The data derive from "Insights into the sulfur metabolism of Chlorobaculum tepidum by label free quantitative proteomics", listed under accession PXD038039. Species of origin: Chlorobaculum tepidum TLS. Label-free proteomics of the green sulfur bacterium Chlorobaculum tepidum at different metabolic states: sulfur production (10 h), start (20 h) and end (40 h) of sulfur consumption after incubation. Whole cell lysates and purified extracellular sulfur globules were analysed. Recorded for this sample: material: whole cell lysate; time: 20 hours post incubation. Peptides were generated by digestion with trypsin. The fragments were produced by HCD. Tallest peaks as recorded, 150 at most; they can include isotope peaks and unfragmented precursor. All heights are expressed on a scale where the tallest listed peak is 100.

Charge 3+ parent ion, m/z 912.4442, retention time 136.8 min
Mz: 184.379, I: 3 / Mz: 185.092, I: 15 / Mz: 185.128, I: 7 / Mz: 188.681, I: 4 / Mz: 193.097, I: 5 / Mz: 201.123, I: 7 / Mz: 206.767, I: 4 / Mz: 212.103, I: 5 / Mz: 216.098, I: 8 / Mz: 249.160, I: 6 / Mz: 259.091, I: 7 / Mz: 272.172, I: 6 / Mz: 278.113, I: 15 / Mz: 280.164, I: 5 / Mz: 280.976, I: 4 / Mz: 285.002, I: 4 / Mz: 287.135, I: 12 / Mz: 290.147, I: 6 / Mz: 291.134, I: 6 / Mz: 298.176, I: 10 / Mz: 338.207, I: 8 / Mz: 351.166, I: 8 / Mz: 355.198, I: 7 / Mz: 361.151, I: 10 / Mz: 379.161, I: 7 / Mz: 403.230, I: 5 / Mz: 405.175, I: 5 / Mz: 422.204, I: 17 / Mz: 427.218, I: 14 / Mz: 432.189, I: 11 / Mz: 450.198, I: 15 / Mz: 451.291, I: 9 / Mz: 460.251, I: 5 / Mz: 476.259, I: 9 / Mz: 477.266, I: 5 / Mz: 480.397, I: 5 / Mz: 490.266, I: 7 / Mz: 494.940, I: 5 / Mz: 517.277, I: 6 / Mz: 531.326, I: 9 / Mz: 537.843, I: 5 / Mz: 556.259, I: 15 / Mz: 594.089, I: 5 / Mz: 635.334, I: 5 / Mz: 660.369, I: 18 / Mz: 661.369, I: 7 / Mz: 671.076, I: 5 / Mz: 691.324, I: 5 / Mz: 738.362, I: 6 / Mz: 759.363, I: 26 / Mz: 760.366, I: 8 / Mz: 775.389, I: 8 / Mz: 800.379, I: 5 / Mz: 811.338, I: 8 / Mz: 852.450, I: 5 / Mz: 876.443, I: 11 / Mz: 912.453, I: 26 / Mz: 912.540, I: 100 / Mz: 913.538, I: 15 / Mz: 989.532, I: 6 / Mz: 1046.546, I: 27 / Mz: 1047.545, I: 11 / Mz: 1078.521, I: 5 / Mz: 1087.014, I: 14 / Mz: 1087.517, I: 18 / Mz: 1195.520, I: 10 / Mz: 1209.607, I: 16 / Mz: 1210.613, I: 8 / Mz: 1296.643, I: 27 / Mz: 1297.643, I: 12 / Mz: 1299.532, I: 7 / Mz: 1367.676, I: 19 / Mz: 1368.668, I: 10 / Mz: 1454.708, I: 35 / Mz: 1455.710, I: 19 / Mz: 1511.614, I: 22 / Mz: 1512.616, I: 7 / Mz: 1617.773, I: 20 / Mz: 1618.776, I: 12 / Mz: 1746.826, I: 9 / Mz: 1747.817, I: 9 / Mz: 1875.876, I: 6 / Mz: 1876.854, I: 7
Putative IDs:
  ATGGYIPSLEEYSASYGLTDEKLDR	99%
Calculated mass: 2734.2974 Da; Matched intensity: 56%; Backbone bonds with an ion: 18 of 24; Organism: Chlorobaculum tepidum
Labelled peaks:
185.092 internal-PS
201.123 internal-SL
212.103 b3-H2O
216.098 internal-TGG
259.091 internal-EE
278.113 internal-GGY
280.164 internal-IPS-H2O
287.135 b4
290.147 y2
298.176 internal-IPS
379.161 internal-TGGY
403.230 y3
422.204 a5
427.218 internal-PSLE
432.189 b5-H2O
450.198 b5
531.326 y4
556.259 internal-PSLEE
660.369 y5
661.369 y5 iso1
775.389 y6
800.379 y14-H2O²⁺
876.443 y7
989.532 y8
1046.546 y9
1047.545 y9 iso1
1078.521 y19-NH3²⁺
1087.014 y19²⁺
1087.517 y19²⁺ iso1
1209.607 y10
1210.613 y10 iso1
1296.643 y11
1297.643 y11 iso1
1367.676 y12
1368.668 y12 iso1
1454.708 y13
1455.710 y13 iso1
1617.773 y14
1618.776 y14 iso1
1746.826 y15
1747.817 y15 iso1
1875.876 y16